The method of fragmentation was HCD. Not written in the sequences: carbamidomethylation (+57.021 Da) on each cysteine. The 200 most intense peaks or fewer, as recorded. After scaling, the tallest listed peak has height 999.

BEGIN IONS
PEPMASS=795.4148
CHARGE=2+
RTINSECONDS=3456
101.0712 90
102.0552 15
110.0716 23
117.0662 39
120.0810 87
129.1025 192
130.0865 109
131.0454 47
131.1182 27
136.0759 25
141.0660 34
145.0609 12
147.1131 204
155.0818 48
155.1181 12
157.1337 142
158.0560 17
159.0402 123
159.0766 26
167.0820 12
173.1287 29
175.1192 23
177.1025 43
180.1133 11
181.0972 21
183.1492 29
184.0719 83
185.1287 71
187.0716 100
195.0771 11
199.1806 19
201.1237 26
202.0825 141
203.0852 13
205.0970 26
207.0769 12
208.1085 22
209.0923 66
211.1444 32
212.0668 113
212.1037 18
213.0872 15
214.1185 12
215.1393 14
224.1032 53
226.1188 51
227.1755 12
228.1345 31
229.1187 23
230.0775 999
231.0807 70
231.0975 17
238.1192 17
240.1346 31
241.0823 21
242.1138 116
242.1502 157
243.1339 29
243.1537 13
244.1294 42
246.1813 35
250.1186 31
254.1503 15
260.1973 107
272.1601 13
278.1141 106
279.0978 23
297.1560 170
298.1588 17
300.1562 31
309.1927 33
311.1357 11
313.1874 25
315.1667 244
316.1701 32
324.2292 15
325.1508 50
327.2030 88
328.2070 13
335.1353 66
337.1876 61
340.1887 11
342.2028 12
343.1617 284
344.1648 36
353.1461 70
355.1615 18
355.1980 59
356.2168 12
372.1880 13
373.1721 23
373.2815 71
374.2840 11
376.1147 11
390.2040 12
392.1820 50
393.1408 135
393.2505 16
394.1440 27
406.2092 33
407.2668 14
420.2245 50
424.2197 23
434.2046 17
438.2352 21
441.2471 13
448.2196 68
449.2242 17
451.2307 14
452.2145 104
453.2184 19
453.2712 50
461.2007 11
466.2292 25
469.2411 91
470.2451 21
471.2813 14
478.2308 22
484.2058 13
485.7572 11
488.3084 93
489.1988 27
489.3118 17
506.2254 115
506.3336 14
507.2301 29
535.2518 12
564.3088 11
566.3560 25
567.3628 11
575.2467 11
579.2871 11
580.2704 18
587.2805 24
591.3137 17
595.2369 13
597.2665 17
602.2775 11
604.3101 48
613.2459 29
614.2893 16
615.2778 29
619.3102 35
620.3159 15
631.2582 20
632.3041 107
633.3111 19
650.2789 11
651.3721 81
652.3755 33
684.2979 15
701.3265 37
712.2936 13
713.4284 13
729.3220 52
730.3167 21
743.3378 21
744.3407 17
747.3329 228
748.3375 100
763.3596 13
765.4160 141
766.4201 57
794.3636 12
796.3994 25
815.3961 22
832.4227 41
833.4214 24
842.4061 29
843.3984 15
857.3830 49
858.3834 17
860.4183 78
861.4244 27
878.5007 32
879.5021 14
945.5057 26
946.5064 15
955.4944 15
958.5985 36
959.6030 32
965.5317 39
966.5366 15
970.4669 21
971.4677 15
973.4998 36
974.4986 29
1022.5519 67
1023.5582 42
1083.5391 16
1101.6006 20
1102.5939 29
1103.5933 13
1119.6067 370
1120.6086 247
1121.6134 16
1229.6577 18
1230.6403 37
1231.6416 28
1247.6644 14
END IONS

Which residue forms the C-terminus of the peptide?
Lysine, written K.

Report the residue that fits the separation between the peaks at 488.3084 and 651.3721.
A difference of 163.0637 is observed; it matches tyrosine (Y), residue mass 163.0633.

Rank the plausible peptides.
[Carbamyl]-DAIQPGSINYDLLK (99%)

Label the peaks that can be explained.
147.1131 [y1+], 260.1973 [y2+], 373.2815 [y3+], 488.3084 [y4+], 651.3721 [y5+], 765.4160 [y6+], 878.5007 [y7+], 965.5317 [y8+], 1022.5519 [y9+], 1119.6067 [y10+], 1247.6644 [y11+], 159.0402 [b1+], 230.0775 [b2+], 343.1617 [b3+], 129.1025 [y1-H2O+], 130.0865 [y1-NH3+], 471.2813 [y4-NH3+], 1101.6006 [y10-H2O+], 1229.6577 [y11-H2O+], 1230.6403 [y11-NH3+], 212.0668 [b2-H2O+], 325.1508 [b3-H2O+], 131.0454 [a1+], 202.0825 [a2+], 315.1667 [a3+], 117.0662 [internal-GS-CO], 145.0609 [internal-GS], 155.0818 [internal-PG], 157.1337 [internal-AI-CO], 173.1287 [internal-SI-CO], 185.1287 [internal-AI], 199.1806 [internal-LL-CO], 201.1237 [internal-SI], 224.1032 [internal-PGS-H2O], 226.1188 [internal-QP], 227.1755 [internal-LL], 228.1345 [internal-IN], 229.1187 [internal-DL], 242.1138 [internal-PGS], 242.1502 [internal-IQ], 250.1186 [internal-NY-CO], 278.1141 [internal-NY], 279.0978 [internal-YD], 313.1874 [internal-AIQ], 342.2028 [internal-DLL], 355.1980 [internal-PGSI], 372.1880 [internal-GSIN], 392.1820 [internal-YDL], 393.1408 [internal-NYD], 469.2411 [internal-PGSIN], 478.2308 [internal-SINY], 506.2254 [internal-INYD], 632.3041 [internal-PGSINY], 101.0712 [imm Q], 136.0759 [imm Y], 203.0852 [a2+ M+1], 231.0807 [b2+ M+1], 243.1537 [internal-IQ M+1], 316.1701 [a3+ M+1], 344.1648 [b3+ M+1], 374.2840 [y3+ M+1], 394.1440 [internal-NYD M+1], 470.2451 [internal-PGSIN M+1], 489.3118 [y4+ M+1], 507.2301 [internal-INYD M+1], 633.3111 [internal-PGSINY M+1], 652.3755 [y5+ M+1], 766.4201 [y6+ M+1], 879.5021 [y7+ M+1], 966.5366 [y8+ M+1], 1023.5582 [y9+ M+1], 1120.6086 [y10+ M+1], 1121.6134 [y10+ M+2], 1231.6416 [y11-NH3+ M+1]

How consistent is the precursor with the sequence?
Expected m/z 795.4121; deviation +3.4 ppm.

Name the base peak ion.
Identity of m/z 230.0775: b2+ - the first 2 residues (DA), charge 1+.

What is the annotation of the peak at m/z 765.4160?
The signal at m/z 765.4160 is annotated y6+: the last 6 residues (NYDLLK), charge 1+.